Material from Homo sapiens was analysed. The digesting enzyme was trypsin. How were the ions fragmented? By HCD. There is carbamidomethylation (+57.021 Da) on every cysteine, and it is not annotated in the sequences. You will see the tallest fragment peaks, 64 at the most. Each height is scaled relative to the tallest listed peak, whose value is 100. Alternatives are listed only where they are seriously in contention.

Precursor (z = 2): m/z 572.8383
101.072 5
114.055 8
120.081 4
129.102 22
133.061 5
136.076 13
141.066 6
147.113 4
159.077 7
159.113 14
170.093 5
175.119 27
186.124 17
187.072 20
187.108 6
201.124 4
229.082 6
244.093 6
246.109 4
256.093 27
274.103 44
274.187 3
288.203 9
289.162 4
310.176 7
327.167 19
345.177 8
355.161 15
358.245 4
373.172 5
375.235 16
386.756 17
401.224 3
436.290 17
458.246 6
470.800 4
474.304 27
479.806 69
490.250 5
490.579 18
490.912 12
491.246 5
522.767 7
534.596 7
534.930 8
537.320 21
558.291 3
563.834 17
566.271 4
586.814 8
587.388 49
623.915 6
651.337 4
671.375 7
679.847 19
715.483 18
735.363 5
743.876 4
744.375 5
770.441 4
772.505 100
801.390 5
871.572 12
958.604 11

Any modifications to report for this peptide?
No.

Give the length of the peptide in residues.
11 amino acid residues.

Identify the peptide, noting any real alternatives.
1) ADSVGKLVTVR (confident, 99%)

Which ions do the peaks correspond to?
159.08 a2; 159.11 int(SV-CO); 175.12 y1; 186.12 int(GK); 187.07 b2; 187.11 int(SV); 201.12 int(VT); 246.11 a3; 256.09 b3-H2O; 274.10 b3; 274.19 y2; 345.18 a4; 355.16 b4-H2O; 358.25 y6++; 373.17 b4; 375.24 y3; 386.76 y7++; 436.29 y8++; 470.80 y9-H2O++; 474.30 y4; 479.81 y9++; 537.32 y10++; 558.29 b6; 563.83 p-H2O++; 587.39 y5; 671.38 b7; 715.48 y6; 770.44 b8; 772.51 y7; 871.57 y8; 958.60 y9

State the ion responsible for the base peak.
The identity of the m/z 772.505 peak is y7: the last 7 residues (GKLVTVR), charge 1+.

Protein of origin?
DNA replication licensing factor MCM7 (MCM7, P33993), residues 154 to 164.

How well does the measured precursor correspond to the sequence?
By calculation the m/z is 572.8379, which means an error of +0.8 ppm.

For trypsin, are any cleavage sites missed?
Cleavage was missed after K6, for a total of 1.